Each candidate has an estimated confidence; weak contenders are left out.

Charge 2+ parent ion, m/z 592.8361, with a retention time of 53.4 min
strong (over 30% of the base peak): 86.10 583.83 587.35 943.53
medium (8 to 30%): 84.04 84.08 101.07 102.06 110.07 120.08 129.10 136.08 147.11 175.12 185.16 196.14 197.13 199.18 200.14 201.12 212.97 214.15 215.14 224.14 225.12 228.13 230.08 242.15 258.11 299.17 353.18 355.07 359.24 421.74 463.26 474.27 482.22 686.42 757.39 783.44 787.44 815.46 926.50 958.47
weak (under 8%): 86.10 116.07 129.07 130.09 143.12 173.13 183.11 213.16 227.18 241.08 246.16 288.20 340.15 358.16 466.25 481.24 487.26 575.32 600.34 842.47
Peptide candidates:
1. QLQEVLDIAR - 0.99
Mods: none | Theoretical neutral mass: 1183.6561 Da | Error: +1.3 ppm | Explained intensity: 58% | Cleavages seen: 8 of 9 | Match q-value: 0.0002 | Protein's organism: Bos taurus | Precursor neutral mass: 1183.658 Da
Explained peaks:
m/z 175.12: y1
m/z 246.16: y2
m/z 359.24: y3
m/z 474.27: y4
m/z 587.35: y5
m/z 686.42: y6
m/z 815.46: y7
m/z 943.53: y8
m/z 242.15: b2
m/z 926.50: y8-NH3
m/z 463.26: y8-H2O++
m/z 224.14: b2-H2O
m/z 225.12: b2-NH3
m/z 353.18: b3-NH3
m/z 481.24: b4-H2O
m/z 482.22: b4-NH3
m/z 101.07: a1
m/z 214.15: a2
m/z 583.83: precursor-H2O++
m/z 185.16: VL-CO internal
m/z 213.16: VL internal
m/z 258.11: QE internal
m/z 84.04: imm E-H2O
m/z 86.10: imm L/I
m/z 102.06: imm E

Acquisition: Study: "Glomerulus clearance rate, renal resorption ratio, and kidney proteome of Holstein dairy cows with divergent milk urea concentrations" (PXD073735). In terms of species, the sample is from Bos taurus. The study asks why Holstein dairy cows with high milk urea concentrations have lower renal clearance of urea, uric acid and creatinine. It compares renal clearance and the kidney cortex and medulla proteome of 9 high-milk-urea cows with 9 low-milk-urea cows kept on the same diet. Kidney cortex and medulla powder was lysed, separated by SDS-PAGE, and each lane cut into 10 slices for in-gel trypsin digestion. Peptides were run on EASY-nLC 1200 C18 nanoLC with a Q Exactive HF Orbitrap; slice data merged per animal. Conditions of this sample: strain: German Holstein; material: kidney cortex and medulla; medium: total mixed ration, 15% crude protein. Proteins were subjected to digestion with trypsin. Recorded on Q Exactive HF.